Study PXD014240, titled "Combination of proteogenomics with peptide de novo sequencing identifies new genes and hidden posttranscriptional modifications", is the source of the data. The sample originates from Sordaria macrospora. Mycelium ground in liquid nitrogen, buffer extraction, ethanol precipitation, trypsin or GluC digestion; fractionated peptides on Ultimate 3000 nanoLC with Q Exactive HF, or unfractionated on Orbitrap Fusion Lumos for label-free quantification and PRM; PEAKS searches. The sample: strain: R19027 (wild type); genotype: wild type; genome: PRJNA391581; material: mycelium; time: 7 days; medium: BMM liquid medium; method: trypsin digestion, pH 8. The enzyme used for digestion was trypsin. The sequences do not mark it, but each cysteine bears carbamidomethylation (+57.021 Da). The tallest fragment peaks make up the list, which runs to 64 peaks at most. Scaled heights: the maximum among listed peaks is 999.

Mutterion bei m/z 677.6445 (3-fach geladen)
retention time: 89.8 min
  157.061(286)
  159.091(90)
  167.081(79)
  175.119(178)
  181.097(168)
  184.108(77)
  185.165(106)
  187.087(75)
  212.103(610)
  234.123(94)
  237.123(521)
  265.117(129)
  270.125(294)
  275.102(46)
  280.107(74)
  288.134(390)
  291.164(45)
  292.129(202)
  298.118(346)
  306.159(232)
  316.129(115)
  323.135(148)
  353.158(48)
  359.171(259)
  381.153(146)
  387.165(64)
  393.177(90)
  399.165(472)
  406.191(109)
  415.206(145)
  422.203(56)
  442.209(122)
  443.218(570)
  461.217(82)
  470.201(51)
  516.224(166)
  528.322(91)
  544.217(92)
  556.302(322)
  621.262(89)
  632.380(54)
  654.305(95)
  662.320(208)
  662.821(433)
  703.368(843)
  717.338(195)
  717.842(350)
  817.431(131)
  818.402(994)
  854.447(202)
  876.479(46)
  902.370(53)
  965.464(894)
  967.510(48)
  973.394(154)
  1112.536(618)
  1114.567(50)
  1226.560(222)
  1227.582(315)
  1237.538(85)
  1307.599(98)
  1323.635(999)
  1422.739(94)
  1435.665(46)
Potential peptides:
#1 EWTYQPNFFDFIHMR - 0.99
Modifications: none
Explained intensity: 69%
Protein match: S-adenosyl-L-methionine-dependent methyltransferase (SMACR_06301, A0A8S8Z9E5)
Location: 200-214
Taxon: Sordaria macrospora
Identified fragments:
1323.635	y10
818.402	y6
965.464	y7
703.368	y5
1112.536	y8
212.103	internal PN
443.218	y3
237.123	internal TY-28
399.165	b3-18
288.134	a2
717.842	y11-17^2+
298.118	b2-18
556.302	y4
359.171	internal PNF
306.159	y2
1226.560	y9
662.320	y10^2+
292.129	internal YQ
717.338	y11-18^2+
175.119	y1
265.117	internal TY
316.129	b2
393.177	internal TYQ
159.091	imm(W)
621.262	internal PNFFD
184.108	internal PN-28
902.370	b7-17